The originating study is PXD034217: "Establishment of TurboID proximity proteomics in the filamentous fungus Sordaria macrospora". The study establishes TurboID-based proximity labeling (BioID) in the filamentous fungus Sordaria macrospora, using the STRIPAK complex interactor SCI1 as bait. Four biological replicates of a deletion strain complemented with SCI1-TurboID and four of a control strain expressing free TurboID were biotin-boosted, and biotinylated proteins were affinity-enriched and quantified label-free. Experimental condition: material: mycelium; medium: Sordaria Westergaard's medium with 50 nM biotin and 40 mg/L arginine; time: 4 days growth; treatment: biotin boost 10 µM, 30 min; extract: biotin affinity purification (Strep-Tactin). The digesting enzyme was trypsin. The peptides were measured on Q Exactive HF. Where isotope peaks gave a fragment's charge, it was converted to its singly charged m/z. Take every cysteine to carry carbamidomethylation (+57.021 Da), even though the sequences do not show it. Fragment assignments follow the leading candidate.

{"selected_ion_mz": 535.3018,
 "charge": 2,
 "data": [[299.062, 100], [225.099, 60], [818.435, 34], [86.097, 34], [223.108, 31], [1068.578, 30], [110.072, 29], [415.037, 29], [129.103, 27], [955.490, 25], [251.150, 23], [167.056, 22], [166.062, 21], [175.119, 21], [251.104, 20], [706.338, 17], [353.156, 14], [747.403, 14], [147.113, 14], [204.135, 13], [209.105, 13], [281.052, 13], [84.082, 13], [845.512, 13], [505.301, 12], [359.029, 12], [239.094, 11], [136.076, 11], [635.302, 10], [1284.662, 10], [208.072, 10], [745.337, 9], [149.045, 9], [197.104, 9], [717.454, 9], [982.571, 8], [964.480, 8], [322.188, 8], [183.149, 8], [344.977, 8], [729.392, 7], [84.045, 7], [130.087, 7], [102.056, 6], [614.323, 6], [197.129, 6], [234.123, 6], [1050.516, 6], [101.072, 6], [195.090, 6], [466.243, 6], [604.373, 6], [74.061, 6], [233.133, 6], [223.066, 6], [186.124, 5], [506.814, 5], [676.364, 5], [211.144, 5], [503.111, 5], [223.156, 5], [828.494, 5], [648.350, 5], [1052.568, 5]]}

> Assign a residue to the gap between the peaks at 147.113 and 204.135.
The distance between the peaks is 57.022, which fits the residue mass of glycine (G), 57.021.

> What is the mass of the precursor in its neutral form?
Taking the proton mass 1.00728 off the m/z and then multiplying by 2 gives 1068.589 Da.

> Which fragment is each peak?
b2+ (225.099), imm. L/I (86.097), imm. H (110.072), y1-H2O+ (129.103), b3+ (353.156), y1+ (147.113), y2+ (204.135), imm. K-NH3 (84.082), y8+ (845.512), y5+ (505.301), a2+ (197.104), y7+ (717.454), y9+ (982.571), imm. Q-NH3 (84.045), y1-NH3+ (130.087), imm. Q (101.072), b4+ (466.243), y6+ (604.373), imm. T (74.061), y2-H2O+ (186.124), b6-H2O+ (648.350)

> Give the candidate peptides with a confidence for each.
SHQLVTVTGK
Confidence: very strong

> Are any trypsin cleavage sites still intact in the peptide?
Zero missed sites.

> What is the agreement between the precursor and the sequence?
The computed m/z is 535.3037; the error is therefore -3.5 ppm.

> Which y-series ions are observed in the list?
y1, y2, y5, y6, y7, y8 and y9.